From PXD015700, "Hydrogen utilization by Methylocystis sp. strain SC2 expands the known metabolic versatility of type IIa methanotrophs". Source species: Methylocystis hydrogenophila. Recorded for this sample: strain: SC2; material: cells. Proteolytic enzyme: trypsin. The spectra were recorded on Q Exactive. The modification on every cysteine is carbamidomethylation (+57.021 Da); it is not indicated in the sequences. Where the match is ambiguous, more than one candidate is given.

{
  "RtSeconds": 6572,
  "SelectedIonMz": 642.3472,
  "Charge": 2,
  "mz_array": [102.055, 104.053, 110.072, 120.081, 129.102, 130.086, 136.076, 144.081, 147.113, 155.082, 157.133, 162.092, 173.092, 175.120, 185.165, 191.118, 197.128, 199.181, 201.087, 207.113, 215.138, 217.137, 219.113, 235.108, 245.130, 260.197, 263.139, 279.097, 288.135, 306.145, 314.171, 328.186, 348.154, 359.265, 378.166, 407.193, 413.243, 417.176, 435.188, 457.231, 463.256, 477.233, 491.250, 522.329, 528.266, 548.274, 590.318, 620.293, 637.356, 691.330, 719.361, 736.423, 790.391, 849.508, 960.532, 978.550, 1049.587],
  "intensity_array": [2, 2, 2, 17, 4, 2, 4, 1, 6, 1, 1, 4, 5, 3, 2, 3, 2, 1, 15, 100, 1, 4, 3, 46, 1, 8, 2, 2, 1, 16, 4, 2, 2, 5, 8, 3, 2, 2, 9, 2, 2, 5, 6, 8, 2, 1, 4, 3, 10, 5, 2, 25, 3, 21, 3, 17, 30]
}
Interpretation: SFAEIVDYVLK
Assignment confidence: near certain, 99%
Modified residues: none; Elemental formula: C61H94N12O18; Calculated mass: 1282.6809 Da; Mass error: -0.8 ppm; Intensity explained: 90%; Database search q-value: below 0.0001
Annotation: y1 at 147.11 | y2 at 260.20 | y3 at 359.27 | y4 at 522.33 | y5 at 637.36 | y6 at 736.42 | y7 at 849.51 | y8 at 978.55 | y9 at 1049.59 | b2 at 235.11 | b3 at 306.15 | b4 at 435.19 | b5 at 548.27 | y1-18 at 129.10 | y1-17 at 130.09 | y8-18 at 960.53 | y10-17^2 at 590.32 | b3-18 at 288.14 | b4-18 at 417.18 | a2 at 207.11 | a4 at 407.19 | internal-AE-28 at 173.09 | internal-FA-28 at 191.12 | internal-AE at 201.09 | internal-FA at 219.11 | internal-YV at 263.14 | internal-DY at 279.10 | internal-AEI at 314.17 | internal-IVD at 328.19 | internal-FAE at 348.15 | internal-VDY at 378.17 | internal-EIVD at 457.23 | internal-VDYV at 477.23 | internal-IVDY at 491.25 | Imm-E at 102.06 | Imm-F at 120.08 | Imm-Y at 136.08